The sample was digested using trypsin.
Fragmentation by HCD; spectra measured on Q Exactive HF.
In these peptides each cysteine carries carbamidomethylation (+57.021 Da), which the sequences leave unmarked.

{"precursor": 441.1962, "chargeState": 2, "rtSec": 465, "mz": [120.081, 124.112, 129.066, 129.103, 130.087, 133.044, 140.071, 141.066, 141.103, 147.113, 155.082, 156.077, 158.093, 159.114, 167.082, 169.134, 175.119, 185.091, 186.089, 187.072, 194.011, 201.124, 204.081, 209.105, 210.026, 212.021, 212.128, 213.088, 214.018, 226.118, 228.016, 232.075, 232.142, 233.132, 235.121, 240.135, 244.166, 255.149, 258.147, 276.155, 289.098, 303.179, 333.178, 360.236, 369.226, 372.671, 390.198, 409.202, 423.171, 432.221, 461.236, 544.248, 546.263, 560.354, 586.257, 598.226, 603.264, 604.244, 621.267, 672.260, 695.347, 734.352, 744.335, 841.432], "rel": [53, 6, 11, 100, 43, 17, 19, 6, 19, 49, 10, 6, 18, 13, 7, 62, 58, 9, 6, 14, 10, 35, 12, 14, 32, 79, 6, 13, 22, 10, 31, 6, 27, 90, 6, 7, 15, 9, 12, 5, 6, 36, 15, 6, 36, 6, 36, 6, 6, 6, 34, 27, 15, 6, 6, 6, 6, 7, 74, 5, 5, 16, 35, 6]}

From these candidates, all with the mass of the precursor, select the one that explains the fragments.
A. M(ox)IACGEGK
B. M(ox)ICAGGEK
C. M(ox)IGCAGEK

M(ox)ICAGGEK, choice B. Totals of matched b and y ions: 5 for A, 7 for B and 5 for C.

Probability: 0.99
Identified fragments: y1-H2O = 129.10 | y1-NH3 = 130.09 | imm(C(cam)) = 133.04 | y1 = 147.11 | int AGG = 186.09 | a2 = 233.13 | y2-H2O = 258.15 | y2 = 276.16 | int CAG = 289.10 | y3 = 333.18 | y4 = 390.20 | y5 = 461.24 | y6-NH3 = 604.24 | y6 = 621.27 | y7 = 734.35